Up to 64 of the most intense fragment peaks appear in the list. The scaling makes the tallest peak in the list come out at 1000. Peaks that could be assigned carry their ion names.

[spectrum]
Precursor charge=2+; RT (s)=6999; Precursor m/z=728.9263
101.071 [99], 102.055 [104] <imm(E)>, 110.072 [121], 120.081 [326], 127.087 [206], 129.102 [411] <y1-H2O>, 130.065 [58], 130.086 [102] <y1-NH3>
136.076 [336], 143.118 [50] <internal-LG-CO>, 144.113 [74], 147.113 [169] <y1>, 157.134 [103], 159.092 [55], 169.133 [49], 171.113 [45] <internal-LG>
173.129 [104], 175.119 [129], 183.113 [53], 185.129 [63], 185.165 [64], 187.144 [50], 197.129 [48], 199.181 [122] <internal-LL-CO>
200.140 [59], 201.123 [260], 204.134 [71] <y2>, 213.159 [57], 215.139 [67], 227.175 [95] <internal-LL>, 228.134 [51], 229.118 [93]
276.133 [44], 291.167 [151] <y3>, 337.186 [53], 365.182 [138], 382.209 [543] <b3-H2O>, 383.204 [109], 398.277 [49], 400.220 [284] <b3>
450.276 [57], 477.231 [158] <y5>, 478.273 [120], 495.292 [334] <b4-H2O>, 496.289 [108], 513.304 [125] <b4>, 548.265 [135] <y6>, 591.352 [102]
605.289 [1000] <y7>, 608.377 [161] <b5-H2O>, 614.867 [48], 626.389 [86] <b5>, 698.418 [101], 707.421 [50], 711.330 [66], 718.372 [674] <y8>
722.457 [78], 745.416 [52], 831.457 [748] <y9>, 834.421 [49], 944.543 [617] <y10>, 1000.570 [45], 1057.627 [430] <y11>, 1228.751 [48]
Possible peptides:
#1 [Carbamyl]-EVKLLLLGAGESGK	80%
#2 EVK[Carbamyl]LLLLGAGESGK	15%
The site of the modification is ambiguous.

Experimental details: The sample material stems from Homo sapiens. Recorded for this sample: material: glioblastoma cell line cells. Fragmentation type: HCD.